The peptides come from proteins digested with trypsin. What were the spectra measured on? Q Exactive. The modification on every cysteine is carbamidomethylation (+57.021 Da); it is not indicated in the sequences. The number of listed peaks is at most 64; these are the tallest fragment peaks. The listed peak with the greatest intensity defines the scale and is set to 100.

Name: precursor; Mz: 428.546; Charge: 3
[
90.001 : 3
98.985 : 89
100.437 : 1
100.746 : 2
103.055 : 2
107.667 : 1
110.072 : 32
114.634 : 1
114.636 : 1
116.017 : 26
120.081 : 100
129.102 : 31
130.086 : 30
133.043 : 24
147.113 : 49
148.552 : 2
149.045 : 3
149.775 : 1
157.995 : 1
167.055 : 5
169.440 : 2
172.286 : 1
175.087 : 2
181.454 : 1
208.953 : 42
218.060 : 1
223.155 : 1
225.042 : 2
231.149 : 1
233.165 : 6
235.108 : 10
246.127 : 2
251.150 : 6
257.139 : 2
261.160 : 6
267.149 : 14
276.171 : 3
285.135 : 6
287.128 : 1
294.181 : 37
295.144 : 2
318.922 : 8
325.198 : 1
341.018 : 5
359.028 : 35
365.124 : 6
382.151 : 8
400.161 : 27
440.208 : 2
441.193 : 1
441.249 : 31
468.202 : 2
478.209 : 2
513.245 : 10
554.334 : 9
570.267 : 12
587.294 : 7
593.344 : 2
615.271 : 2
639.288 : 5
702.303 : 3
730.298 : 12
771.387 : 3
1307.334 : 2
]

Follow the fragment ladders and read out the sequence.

With m/z 428.546 and charge 3+, the precursor has a neutral mass of 1282.616 Da.

The y-ion series, read from the C-terminus, with a start of 19.018 (water plus a proton):
y1 147.113: +128.095 = K
y2 294.181: +147.068 = F
y3 441.249: +147.068 = F
y4 554.334: +113.085 = L/I
y6 771.387: +217.053 = tentatively C(+57.02) + G, order unknown
Difference between MH+ and the last y ion: 512.24 = a gap of unknown composition

b ions in order from the N-terminus, measured from a proton (1.007):
b ion 400.161: +399.154 = a gap of unknown composition
b ion 513.245: +113.084 = L/I
b ion 570.267: +57.022 = G
b ion 730.298: +160.031 = C(+57.02)

The steps fix <399.154>LGCLFFK, where a mass stands for residues that they leave open. Read L as L or I.

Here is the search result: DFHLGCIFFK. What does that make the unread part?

Gap 399.154 -> DFH (399.154)
Total: 1282.617 Da calculated, 1282.616 Da from the precursor.

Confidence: 0.99
Annotated peaks: 147.113 is y1; 294.181 is y2; 441.249 is y3; 554.334 is y4; 771.387 is y6; 400.161 is b3; 513.245 is b4; 570.267 is b5; 730.298 is b6; 129.102 is y1-H2O; 130.086 is y1-NH3; 276.171 is y2-H2O; 382.151 is b3-H2O; 235.108 is a2; 702.303 is a6; 218.060 is internal-GC; 223.155 is internal-HL-CO; 233.165 is internal-IF-CO; 251.150 is internal-HL; 257.139 is internal-FH-CO; 261.160 is internal-IF; 267.149 is internal-FF-CO; 285.135 is internal-FH; 295.144 is internal-FF; 468.202 is internal-HLGC; 478.209 is internal-GCIF; 110.072 is Imm-H; 120.081 is Imm-F; 133.043 is Imm-C(cam)